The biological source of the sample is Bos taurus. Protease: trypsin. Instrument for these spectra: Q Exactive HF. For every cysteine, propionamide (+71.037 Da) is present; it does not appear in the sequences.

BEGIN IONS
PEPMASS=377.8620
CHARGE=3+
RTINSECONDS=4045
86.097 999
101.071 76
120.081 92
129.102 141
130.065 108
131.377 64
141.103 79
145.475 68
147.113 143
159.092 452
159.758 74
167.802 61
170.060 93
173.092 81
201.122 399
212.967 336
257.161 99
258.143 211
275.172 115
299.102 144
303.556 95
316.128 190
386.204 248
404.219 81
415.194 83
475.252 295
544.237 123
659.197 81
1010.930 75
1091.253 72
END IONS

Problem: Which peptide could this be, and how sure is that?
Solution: DLWELAEQK, confident

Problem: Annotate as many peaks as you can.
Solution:
86.10,immonium L/I
159.09,immonium W
201.12,a2
475.25,y4
386.20,y3-H2O
258.14,y2-NH3
316.13,internal-WE
147.11,y1
129.10,y1-H2O
544.24,b4
275.17,y2
257.16,y2-H2O
415.19,b3
404.22,y3
101.07,immonium Q

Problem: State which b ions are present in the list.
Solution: b3 and b4.

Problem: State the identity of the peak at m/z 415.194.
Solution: The peak at m/z 415.194 is assigned to b3, which represents the first 3 residues (DLW), charge 1+.

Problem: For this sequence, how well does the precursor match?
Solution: +3.0 ppm, based on a calculated m/z of 377.8609.

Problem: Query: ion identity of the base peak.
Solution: What appears at m/z 86.097 is immonium L/I, namely the immonium ion of leucine or isoleucine.